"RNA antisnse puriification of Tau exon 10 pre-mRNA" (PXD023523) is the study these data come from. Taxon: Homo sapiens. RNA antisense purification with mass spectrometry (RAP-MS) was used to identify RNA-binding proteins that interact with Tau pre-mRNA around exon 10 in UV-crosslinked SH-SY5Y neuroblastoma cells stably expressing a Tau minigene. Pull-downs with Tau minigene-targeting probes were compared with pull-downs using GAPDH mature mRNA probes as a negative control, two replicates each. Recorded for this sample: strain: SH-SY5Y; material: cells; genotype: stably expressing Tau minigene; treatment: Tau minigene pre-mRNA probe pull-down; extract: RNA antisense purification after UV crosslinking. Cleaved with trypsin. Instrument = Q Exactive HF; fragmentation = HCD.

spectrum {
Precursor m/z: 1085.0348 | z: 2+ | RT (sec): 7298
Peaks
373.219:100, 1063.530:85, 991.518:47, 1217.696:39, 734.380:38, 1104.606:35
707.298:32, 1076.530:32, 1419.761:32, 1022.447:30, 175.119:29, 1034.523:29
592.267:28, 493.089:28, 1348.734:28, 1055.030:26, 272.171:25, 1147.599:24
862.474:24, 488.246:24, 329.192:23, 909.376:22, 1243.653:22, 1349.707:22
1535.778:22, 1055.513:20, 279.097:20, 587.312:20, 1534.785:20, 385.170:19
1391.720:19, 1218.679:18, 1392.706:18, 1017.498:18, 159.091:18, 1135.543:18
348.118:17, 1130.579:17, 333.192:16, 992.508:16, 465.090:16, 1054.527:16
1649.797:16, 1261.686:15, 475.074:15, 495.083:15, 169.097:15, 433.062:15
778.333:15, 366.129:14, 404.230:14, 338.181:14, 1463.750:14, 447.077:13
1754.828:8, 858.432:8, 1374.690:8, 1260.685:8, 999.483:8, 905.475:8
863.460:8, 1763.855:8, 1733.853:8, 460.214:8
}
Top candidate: KSFNDDAMLIEK[Carbamyl]FVDTPR
Probability: 90%
PTMs: carbamylation on K12
Explained intensity: 41%
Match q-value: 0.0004
Protein match: Methylcrotonoyl-CoA carboxylase subunit alpha, mitochondrial (MCCC1, Q96RQ3)
Species: Homo sapiens
Annotated peaks:
373.22 → y3
734.38 → y6
707.30 → b6
1076.53 → parent-NH3(2+)
1022.45 → b9
175.12 → y1
1034.52 → y8
592.27 → b5
272.17 → y2
1147.60 → y9
488.25 → y4
909.38 → b8
1243.65 → y10-NH3
587.31 → y5
1391.72 → y11
1017.50 → y8-NH3
1135.54 → b10
1130.58 → y9-NH3
778.33 → b7
1374.69 → y11-NH3
1260.69 → y10
905.48 → y7
460.21 → b4-NH3